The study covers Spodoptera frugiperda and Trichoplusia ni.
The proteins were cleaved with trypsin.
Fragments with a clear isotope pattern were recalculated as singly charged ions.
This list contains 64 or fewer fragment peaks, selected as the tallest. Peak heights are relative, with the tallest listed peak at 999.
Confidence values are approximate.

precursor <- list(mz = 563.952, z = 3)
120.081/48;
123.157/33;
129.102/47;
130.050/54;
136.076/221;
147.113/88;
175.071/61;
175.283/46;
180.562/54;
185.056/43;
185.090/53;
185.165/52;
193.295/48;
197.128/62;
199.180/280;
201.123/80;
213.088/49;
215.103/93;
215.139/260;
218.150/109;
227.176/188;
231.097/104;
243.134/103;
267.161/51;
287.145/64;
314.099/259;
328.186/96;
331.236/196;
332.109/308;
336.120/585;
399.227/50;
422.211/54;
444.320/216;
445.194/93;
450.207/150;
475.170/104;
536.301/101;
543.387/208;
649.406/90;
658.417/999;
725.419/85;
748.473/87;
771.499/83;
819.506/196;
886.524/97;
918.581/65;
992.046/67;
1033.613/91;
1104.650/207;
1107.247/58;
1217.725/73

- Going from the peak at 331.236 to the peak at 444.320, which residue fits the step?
  The gap is 113.084, which matches leucine or isoleucine (L/I), residue mass 113.084.

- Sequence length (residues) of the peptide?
  15 residues in total.

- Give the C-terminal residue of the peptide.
  Residue: lysine (K).

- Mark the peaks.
  147.113 [y1+] | 218.150 [y2+] | 331.236 [y3+] | 444.320 [y4+] | 543.387 [y5+] | 658.417 [y6+] | 771.499 [y7+] | 886.524 [y8+] | 332.109 [b3+] | 445.194 [b4+] | 129.102 [y1-H2O+] | 201.123 [y2-NH3+] | 185.056 [b2-H2O+] | 314.099 [b3-H2O+] | 175.071 [a2+] | 197.128 [int(IT-H2O)] | 199.180 [int(IL-CO)] | 213.088 [int(TE-H2O)] | 215.103 [int(DV)] | 215.139 [int(IT)] | 227.176 [int(IL)] | 231.097 [int(TE)] | 243.134 [int(EI)] | 328.186 [int(IDV)] | 475.170 [int(TEED)]

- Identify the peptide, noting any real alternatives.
  DSEITEEDIDVILAK
Chance of being right: 99%
Lower-ranked matches: none

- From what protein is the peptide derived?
  Chromatin-remodeling complex ATPase chain Iswi isoform X1 (LOC118263544, A0A9R0E964, Spodoptera frugiperda), residues 616 to 630 (other genes whose proteins hold it: 2).